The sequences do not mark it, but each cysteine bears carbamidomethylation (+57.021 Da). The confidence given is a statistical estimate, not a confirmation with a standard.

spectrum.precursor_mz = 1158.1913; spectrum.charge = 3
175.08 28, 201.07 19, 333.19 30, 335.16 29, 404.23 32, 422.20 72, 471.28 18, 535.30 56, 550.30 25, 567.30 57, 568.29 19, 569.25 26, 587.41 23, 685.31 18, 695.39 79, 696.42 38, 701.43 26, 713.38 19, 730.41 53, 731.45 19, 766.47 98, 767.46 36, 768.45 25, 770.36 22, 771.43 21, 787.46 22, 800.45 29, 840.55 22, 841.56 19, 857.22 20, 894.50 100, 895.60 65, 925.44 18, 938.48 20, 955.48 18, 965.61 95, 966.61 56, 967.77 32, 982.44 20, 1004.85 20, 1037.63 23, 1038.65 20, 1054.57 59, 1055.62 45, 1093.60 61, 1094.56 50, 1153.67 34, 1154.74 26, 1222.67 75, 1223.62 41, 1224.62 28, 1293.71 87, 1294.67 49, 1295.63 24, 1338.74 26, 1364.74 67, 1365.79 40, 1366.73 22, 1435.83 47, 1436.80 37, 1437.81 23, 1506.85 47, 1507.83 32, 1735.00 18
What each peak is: 175.08: y1 | 335.16: y2 | 422.20: y3 | 535.30: y4 | 695.39: y5 | 766.47: y6 | 894.50: y7 | 965.61: y8 | 1093.60: y9 | 1222.67: y10 | 1293.71: y11 | 1364.74: y12 | 1435.83: y13 | 1506.85: y14 | 1735.00: y16 | 982.44: y18 2+ | 333.19: b3 | 404.23: b4 | 567.30: b5 | 730.41: b6 | 787.46: b7 | 955.48: b9 | 1054.57: b10 | 1153.67: b11 | 1338.74: b13 | 550.30: b5-NH3 | 713.38: b6-NH3 | 770.36: b7-NH3 | 938.48: b9-NH3 | 1037.63: b10-NH3 | 568.29: b5 M+1 | 696.42: y5 M+1 | 731.45: b6 M+1 | 767.46: y6 M+1 | 895.60: y7 M+1 | 966.61: y8 M+1 | 1055.62: b10 M+1 | 1094.56: y9 M+1 | 1154.74: b11 M+1 | 1223.62: y10 M+1 | 1294.67: y11 M+1 | 1365.79: y12 M+1 | 1436.80: y13 M+1 | 1507.83: y14 M+1
First choice: NAM[Oxidation]AYYGPAVVNADGEVDIAAAAEQAQACLSCR
Match probability: 99%
PTMs: oxidation on M3 | Monoisotopic mass: 3471.5493 Da | Explained intensity: 81% | Bond coverage: 25 of 32 | Source protein: GAPM1a (TGME49_202500, A0A125YZ77) | Species: Toxoplasma gondii | Order taken from the database: N1-M3, P8-A9, N12-A13, D14-G15, E16-V17, D18-I19

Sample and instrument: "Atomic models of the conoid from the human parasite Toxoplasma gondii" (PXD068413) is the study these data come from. The sample is from Toxoplasma gondii. The sample was digested using trypsin. These spectra were measured on Orbitrap Eclipse. MS2 resolution: low (0.5 m/z tolerance).